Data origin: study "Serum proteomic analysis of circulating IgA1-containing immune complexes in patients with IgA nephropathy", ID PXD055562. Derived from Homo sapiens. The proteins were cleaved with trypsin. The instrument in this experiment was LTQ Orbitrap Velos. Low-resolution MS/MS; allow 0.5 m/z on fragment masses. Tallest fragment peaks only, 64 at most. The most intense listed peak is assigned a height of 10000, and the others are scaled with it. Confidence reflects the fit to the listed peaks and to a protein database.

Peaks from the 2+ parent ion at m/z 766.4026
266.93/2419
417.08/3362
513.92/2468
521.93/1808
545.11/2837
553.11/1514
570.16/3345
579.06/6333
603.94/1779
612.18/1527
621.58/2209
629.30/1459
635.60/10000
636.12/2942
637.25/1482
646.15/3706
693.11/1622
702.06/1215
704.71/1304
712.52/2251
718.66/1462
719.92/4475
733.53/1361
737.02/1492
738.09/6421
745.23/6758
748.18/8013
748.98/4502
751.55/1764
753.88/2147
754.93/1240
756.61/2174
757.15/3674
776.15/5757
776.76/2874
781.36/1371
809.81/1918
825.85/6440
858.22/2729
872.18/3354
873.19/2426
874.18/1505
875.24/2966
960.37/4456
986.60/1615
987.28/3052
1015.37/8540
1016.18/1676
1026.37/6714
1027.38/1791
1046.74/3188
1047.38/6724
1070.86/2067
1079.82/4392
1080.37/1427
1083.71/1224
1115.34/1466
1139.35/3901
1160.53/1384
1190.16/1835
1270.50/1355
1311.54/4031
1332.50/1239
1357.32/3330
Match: EELLSSQVTQELR
Confidence in the match: almost certain, 99%
PTMs: none | Formula: C64H110N18O25 | Calculated monoisotopic mass: 1530.7890 Da | Bonds covered: 7 of 12 | Precursor neutral mass: 1530.791 Da
Matched peaks: y6 (745.23); y9 (1047.38); y8 (960.37); y5 (646.15); precursor-H2O++ (757.15); y3 (417.08); b9 (987.28); y4 (545.11); b10 (1115.34); y10 (1160.53)